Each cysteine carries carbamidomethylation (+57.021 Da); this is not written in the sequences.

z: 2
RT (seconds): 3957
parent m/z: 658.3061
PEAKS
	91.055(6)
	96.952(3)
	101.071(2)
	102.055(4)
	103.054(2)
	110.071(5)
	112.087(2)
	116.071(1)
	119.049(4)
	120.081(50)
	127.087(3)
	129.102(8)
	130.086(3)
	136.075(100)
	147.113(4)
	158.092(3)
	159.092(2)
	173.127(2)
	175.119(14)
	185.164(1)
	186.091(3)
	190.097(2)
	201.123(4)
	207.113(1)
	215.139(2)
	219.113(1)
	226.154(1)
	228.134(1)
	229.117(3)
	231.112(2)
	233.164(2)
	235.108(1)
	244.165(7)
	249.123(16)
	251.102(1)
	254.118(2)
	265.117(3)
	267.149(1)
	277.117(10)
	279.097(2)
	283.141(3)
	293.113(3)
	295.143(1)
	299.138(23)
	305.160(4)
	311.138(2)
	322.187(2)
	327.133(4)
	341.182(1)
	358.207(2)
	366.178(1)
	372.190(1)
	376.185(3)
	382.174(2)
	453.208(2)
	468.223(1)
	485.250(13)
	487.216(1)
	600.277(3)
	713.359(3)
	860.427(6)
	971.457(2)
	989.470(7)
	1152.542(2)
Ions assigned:
* 175.119 = y(1)+
* 322.187 = y(2)+
* 485.250 = y(3)+
* 600.277 = y(4)+
* 713.359 = y(5)+
* 860.427 = y(6)+
* 989.470 = y(7)+
* 1152.542 = y(8)+
* 327.133 = b(2)+
* 158.092 = y(1)-NH3+
* 305.160 = y(2)-NH3+
* 468.223 = y(3)-NH3+
* 971.457 = y(7)-H2O+
* 299.138 = a(2)+
* 201.123 = internal LD-CO
* 229.117 = internal LD
* 249.123 = internal EF-CO
* 251.102 = internal DY-CO
* 265.117 = internal YE-CO
* 277.117 = internal EF
* 279.097 = internal DY
* 283.141 = internal YF-CO
* 293.113 = internal YE
* 311.138 = internal YF
* 376.185 = internal FLD
* 102.055 = immonium E
* 112.087 = immonium R-NH3
* 120.081 = immonium F
* 136.075 = immonium Y
Best hit: YYEFLDYFR
Match confidence: 0.99
Explained intensity: 77% | Backbone bonds with an ion: 8 of 8 | Precursor neutral mass: 1314.598 Da | Order not fixed by the main ion series: none

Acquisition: The proteins were cleaved with trypsin. The method of fragmentation was HCD.